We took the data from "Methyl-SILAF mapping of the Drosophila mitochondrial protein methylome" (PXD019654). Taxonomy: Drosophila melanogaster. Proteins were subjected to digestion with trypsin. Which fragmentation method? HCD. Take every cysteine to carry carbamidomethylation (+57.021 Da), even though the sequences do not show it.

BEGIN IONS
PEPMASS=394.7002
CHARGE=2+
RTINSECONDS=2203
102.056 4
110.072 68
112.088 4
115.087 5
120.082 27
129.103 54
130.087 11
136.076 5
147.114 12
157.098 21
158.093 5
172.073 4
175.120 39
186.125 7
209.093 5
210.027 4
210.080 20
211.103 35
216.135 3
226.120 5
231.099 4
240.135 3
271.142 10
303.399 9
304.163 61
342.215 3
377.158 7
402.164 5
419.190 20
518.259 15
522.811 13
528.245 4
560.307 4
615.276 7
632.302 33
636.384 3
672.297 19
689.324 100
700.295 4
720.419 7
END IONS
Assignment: VGNVDER, 99%
Modified residues: none
Monoisotopic mass: 787.3824 Da
Precursor mass error: +4.3 ppm
Intensity explained: 60%
Bond coverage: 6 of 6
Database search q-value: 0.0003
Peak annotations:
- y1, 175.120
- y2, 304.163
- y3, 419.190
- y4, 518.259
- y5, 632.302
- y6, 689.324
- b2, 157.098
- b3, 271.142
- y1-NH3, 158.093
- y3-NH3, 402.164
- y5-NH3, 615.276
- y6-NH3, 672.297
- a2, 129.103
- int(GN), 172.073
- imm. E, 102.056
- imm. R-NH3, 112.088